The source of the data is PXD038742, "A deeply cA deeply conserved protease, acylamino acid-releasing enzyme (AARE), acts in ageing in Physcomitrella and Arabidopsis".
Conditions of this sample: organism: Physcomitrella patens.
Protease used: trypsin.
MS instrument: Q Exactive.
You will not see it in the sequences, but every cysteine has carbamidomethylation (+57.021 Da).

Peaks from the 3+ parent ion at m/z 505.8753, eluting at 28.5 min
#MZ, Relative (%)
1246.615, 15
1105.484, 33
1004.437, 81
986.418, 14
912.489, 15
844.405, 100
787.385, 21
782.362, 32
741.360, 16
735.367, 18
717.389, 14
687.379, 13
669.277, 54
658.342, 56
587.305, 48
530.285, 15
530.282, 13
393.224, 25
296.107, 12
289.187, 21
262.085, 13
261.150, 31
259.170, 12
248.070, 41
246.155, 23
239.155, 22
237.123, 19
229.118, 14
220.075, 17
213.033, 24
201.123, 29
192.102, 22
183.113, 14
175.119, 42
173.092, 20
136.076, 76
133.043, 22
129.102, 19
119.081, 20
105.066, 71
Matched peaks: y1 (175.119); y2 (246.155); y3 (393.224); y4 (530.285); y5 (587.305); y6 (658.342); y7 (787.385); y8 (844.405); y9 (1004.437); y10 (1105.484); b2 (248.070); y9-H2O (986.418); a2 (220.075); internal TC (262.085); imm C(cam) (133.043); imm Y (136.076)
Peptide matches:
* SCYTCGEAGHFAR (almost certain, 99%)
PTMs: only the fixed ones; Chemical formula: C62H90N20O21S2; Explained intensity: 54%; Residues whose order the peaks leave open: S1-C2